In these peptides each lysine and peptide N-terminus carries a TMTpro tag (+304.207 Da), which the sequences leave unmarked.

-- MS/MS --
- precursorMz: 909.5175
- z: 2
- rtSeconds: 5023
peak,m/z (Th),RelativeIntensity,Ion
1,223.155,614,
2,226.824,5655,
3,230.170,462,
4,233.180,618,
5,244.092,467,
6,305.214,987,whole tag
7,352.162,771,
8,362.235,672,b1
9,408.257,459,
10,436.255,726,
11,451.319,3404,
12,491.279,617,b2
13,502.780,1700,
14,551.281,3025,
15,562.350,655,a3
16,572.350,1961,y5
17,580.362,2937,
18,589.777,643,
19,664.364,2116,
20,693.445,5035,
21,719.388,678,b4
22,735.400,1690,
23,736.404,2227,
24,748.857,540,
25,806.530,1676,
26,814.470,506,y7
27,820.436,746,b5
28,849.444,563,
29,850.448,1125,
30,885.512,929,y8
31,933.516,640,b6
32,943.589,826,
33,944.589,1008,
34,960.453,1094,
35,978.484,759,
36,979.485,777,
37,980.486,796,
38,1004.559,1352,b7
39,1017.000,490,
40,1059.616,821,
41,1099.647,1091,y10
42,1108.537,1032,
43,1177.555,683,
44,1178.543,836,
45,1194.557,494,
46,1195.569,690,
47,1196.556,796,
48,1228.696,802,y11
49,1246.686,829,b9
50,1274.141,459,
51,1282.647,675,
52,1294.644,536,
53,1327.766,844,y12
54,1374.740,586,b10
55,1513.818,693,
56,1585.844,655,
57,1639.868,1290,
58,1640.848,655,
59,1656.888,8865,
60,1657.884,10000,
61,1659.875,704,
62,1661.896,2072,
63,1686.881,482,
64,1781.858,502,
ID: GEVETIALEQLVGR, probability 0.90
Elemental formula: C73[13C]7H137N19[15N]2O26; Error: -0.8 ppm; Explained intensity: 16%; Stretches of unproven order: L8-E9, L11-R14
Probably co-isolated: MDIANEESVNSAVDHILEK (3+), giving y1 451.32, b2 551.28, y2 580.36, b3 664.36, y3 693.45, b4 735.40, y4 806.53, b5 849.44, y5 943.59, b6 978.48, b8 1194.56

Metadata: The protease used was trypsin. The instrument was Orbitrap Fusion Lumos.